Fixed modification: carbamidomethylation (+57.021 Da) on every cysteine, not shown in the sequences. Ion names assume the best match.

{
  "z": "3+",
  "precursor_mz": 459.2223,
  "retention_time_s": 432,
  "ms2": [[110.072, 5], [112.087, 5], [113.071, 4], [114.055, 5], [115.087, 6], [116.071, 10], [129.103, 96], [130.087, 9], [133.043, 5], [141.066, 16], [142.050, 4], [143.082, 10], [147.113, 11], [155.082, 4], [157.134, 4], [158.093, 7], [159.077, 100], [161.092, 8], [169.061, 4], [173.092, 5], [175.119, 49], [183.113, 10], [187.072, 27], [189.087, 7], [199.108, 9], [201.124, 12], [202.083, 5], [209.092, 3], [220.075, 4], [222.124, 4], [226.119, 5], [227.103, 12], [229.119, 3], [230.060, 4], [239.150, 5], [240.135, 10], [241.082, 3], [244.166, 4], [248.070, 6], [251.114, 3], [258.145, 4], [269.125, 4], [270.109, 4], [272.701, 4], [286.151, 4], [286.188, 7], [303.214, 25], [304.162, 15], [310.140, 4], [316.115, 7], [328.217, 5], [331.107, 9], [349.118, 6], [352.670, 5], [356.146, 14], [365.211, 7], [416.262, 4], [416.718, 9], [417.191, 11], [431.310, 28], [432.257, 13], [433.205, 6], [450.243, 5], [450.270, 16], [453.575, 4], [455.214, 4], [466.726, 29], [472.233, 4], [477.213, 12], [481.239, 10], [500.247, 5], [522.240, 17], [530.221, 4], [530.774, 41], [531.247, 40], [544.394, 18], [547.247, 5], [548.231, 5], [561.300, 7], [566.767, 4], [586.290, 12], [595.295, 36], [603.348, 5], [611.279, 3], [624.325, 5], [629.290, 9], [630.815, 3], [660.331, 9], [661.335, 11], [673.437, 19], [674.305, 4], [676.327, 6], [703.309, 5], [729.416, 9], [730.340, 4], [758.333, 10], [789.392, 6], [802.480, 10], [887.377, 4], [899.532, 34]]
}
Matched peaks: 112.087 (Imm-R-NH3), 129.103 (y1-H2O), 130.087 (y1-NH3), 147.113 (y1), 159.077 (a2), 169.061 (b2-H2O), 187.072 (b2), 286.188 (y2-NH3), 303.214 (y2), 316.115 (b3), 416.718 (y6++), 432.257 (y3), 472.233 (y7-H2O++), 481.239 (y7++), 500.247 (VERD internal), 530.221 (ERDE internal), 530.774 (y8++), 561.300 (y4), 586.290 (y9-H2O++), 595.295 (y9++), 630.815 (y10++), 676.327 (y5)
Best candidate: DAEVERDEERK
Confidence in the match: 0.99
Formula: C54H90N18O24; Monoisotopic mass: 1374.6375 Da; Precursor mass error: +5.5 ppm; Explained intensity: 39%; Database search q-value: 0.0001; Protein: Myosin-14 (Myh14, Q6URW6); Residues: 1621-1631; Taxon: Mus musculus; Measured neutral mass: 1374.645 Da; Residues whose order the peaks leave open: none

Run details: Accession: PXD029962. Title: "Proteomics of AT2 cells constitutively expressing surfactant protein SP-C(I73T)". The sample comes from Mus musculus. The sample: strain: C57BL/6J; material: isolated lung alveolar type 2 cells; genotype: wild type (WT/CreERT). The peptides come from proteins digested with trypsin. Setup: Q Exactive HF, HCD.